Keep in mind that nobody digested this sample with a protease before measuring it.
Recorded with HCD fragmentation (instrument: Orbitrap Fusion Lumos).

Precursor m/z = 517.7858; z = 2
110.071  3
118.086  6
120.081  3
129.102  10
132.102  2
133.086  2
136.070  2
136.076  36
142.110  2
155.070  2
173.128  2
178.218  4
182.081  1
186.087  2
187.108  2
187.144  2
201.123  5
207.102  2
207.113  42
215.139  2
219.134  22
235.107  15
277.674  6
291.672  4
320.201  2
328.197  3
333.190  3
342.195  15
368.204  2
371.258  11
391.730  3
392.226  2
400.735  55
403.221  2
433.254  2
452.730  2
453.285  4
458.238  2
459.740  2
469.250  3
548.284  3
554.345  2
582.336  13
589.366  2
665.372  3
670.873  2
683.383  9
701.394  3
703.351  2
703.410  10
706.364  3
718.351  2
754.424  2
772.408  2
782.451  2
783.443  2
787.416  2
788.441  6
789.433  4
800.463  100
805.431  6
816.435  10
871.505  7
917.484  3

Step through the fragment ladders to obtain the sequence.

Charge 2+ and m/z 517.7858 put the neutral mass of the precursor at 1033.557 Da.

Stepping through the y ions from the C-terminus, beginning from water plus a proton (19.018):
y1 118.086: +99.068 = V
y2 219.134: +101.048 = T
y ion 589.366: +370.232 = an unresolved gap
y ion 703.410: +114.044 = N
y ion 800.463: +97.053 = P
y ion 871.505: +71.042 = A
From the final y ion to the whole peptide (MH+): 163.06 = Y

b ladder, read from the N-terminal end, beginning with a proton (1.007):
b2 235.107: +234.100 = a mass that would fit A + Y, or F + S, or H + P
b ion 703.351: +468.244 = an unresolved gap
b ion 816.435: +113.084 = L/I
b ion 917.484: +101.049 = T
Last b -> MH+ - H2O (whole peptide): 99.07 = V

Across the two ladders, b 703.351 to the complement of y 589.366: 257.15 = a mass that would fit E + K, or R + T

The steps fix YAPN(257.15 Da)LTV, where a mass stands for residues that they leave open. Read L as L or I.

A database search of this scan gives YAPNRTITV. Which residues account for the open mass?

257.15 = RT (calculated 257.149)
Its calculated mass is 1033.556 Da, and the precursor gives 1033.557.

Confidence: near certain
Annotation:
mz,ion
118.086,y1
136.076,Imm-Y
187.144,int. TI-CO
201.123,y2-H2O
207.113,a2
215.139,int. TI
219.134,y2
235.107,b2
368.204,int. PNR
391.730,y7-H2O 2+
400.735,y7 2+
469.250,int. PNRT
582.336,int. PNRTI
589.366,y5
683.383,int. PNRTIT
703.351,b6
703.410,y6
782.451,y7-H2O
783.443,y7-NH3
788.441,a7
800.463,y7
816.435,b7
871.505,y8
917.484,b8